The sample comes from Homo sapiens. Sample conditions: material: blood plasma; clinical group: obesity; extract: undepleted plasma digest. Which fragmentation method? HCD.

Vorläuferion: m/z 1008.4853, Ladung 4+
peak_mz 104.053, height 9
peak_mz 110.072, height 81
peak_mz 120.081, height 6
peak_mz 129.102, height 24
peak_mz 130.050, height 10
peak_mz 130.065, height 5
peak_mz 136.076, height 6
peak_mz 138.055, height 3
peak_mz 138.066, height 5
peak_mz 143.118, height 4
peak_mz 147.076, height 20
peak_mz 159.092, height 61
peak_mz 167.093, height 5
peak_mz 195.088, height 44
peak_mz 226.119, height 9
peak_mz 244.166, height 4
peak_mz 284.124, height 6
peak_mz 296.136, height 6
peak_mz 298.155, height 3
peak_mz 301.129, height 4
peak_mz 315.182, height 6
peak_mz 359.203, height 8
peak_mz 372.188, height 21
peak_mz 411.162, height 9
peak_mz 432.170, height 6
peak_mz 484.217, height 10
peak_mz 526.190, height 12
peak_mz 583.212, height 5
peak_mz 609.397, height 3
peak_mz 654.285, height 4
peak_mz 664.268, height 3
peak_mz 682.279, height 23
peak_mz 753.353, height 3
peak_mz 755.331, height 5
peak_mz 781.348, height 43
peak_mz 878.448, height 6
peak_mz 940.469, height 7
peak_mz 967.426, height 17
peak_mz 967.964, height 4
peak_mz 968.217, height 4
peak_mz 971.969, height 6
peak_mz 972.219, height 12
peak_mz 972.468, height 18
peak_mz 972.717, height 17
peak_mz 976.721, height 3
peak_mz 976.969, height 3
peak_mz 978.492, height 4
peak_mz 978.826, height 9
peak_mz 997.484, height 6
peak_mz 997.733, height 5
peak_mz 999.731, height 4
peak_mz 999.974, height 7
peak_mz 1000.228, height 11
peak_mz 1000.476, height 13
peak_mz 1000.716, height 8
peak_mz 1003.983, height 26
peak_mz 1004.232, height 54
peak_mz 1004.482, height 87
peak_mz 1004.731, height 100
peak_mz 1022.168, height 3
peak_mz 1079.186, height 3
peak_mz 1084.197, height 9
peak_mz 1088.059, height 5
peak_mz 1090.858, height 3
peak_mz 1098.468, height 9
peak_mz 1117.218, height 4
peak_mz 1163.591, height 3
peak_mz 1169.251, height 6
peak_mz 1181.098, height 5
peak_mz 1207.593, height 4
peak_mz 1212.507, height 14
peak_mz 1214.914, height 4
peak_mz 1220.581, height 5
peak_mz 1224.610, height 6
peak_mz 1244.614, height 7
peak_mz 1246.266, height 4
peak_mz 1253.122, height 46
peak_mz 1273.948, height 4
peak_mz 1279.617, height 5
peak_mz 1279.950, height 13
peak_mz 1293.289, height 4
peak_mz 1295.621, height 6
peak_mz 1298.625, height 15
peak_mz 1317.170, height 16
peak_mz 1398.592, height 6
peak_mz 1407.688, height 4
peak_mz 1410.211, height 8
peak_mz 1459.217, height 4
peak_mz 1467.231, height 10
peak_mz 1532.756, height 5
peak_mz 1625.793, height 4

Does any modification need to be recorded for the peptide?
The answer is no.

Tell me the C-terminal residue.
Q, that is, glutamine.

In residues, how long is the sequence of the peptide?
Its length is 33 residues.

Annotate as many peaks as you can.
y1+ +Q = 147.076, y3+ +PQ = 372.188, y17++ = 1088.059, y18++ +W = 1181.098, y19++ +S = 1224.610, y20++ +G = 1253.122, y21++ +K = 1317.170, y21+++ = 878.448, y22++ +W = 1410.211, y22+++ = 940.469, y23++ +N = 1467.231, y23+++ = 978.492, y24++ +M = 1532.756, y24+++ = 1022.168, y25++ +W = 1625.793, y25+++ = 1084.197, y26+++ +V = 1117.218, y28+++ +GV = 1169.251, y29+++ +D = 1207.593, y31+++ +TD = 1279.617, y32+++ +G = 1298.625, b2+ +HG = 195.088, b3+ +T = 296.136, b4+ +D = 411.162, b5+ +D = 526.190, b6+ +G = 583.212, b7+ +V = 682.279, b8+ +V = 781.348, b9+ +W = 967.426, b9++ = 484.217, b10+ +M = 1098.468, b11+ +N = 1212.507, b12+ +W = 1398.592, b30+++ = 1220.581, b32+++ +PQ = 1295.621, y1-NH3+ = 130.050, y20-NH3++ = 1244.614, b7-H2O+ = 664.268, b13-NH3++ = 755.331, a2+ = 167.093, a7+ = 654.285, a8+ = 753.353, precursor-H2O++++ = 1003.983, precursor-NH3++++ = 1004.232, internal PQ = 226.119, internal NW = 301.129, internal WK = 315.182, internal WMN = 432.170, imm M = 104.053, imm H = 110.072, imm F = 120.081, imm Y = 136.076, imm W = 159.092, y23+++ iso1 = 978.826, precursor-NH3++++ iso1 = 1004.482, precursor-NH3++++ iso2 = 1004.731, y31+++ iso1 = 1279.950

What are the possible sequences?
{"HGTDDGVVWMNWKGSWYSMRKMSMKIRPFFPQQ": "confident, 99%"}

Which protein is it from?
Fibrinogen beta chain (FGB, P02675), residues 459 to 491.

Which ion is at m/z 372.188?
The peak at m/z 372.188 comes from y3+, that is, the last 3 residues (PQQ), charge 1+.